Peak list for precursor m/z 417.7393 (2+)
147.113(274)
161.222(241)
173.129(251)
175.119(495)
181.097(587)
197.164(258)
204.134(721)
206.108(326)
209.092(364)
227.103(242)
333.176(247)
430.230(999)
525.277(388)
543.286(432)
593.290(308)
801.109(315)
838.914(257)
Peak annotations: y1+ 147.113 | y2+ 204.134 | y3+ 333.176 | y4+ 430.230 | y5+ 593.290
Peptide: KLYPEGK
P(correct): 0.98
Modified residues: none
Chemical formula: C39H63N9O11
Calculated monoisotopic mass: 833.4647 Da
Bond coverage: 5 of 6
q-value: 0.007
Protein match: Mediator of RNA polymerase II transcription subunit 23 (MED23, Q9ULK4)
Species: Homo sapiens
Observed mass: 833.464 Da

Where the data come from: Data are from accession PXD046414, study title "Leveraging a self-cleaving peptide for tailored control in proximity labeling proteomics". Organism(s): Homo sapiens. The sample: material: cells; extract: streptavidin pull-down of biotinylated proteins. Cleaved with trypsin. MS instrument: Q Exactive HF. The software merged each recognised isotope cluster into one peak at charge 1.